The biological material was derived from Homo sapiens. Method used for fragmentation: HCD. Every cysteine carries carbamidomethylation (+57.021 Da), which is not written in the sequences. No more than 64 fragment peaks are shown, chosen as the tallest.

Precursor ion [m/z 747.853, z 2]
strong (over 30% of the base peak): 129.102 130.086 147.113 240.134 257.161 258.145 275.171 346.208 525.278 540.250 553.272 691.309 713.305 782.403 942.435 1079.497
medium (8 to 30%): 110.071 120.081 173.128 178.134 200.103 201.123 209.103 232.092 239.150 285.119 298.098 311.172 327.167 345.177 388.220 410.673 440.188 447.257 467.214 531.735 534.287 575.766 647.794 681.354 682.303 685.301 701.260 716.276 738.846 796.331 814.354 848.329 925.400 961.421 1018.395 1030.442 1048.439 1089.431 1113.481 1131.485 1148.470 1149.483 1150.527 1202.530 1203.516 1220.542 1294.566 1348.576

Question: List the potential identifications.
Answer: LSGSAHCTFSTAQK
How sure: almost certain, 99%

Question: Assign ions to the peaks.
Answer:
ion	m/z
H immonium	110.071
F immonium	120.081
y1-H2O	129.102
y1-NH3	130.086
y1	147.113
a2	173.128
internal-AQ	200.103
b2	201.123
internal-AH	209.103
internal-SGS	232.092
b3-H2O	240.134
y2-H2O	257.161
b3	258.145
y2	275.171
internal-HC	298.098
b4-H2O	327.167
b4	345.177
y3	346.208
y4	447.257
a6	525.278
y9-NH3++	531.735
y5	534.287
y9++	540.250
b6	553.272
y10++	575.766
y12++	647.794
y6	681.354
y13-H2O++	682.303
y13++	691.309
b7	713.305
precursor-H2O++	738.846
y7	782.403
b8-H2O	796.331
b8	814.354
y8-NH3	925.400
y8	942.435
b9	961.421
b10-H2O	1030.442
b10	1048.439
y9	1079.497
b11-H2O	1131.485
b11	1149.483
y10	1150.527
b12-H2O	1202.530
b12	1220.542
y12	1294.566
b13	1348.576

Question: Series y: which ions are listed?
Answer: y1, y2, y3, y4, y5, y6, y7, y8, y9, y10, y12 and y13.

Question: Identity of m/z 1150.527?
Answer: The peak at m/z 1150.527 is assigned to y10, which represents the last 10 residues (AHCTFSTAQK), charge 1+.

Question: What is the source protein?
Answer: Dihydropyrimidinase-related protein 3 (DPYSL3, Q14195), residues 328 to 341.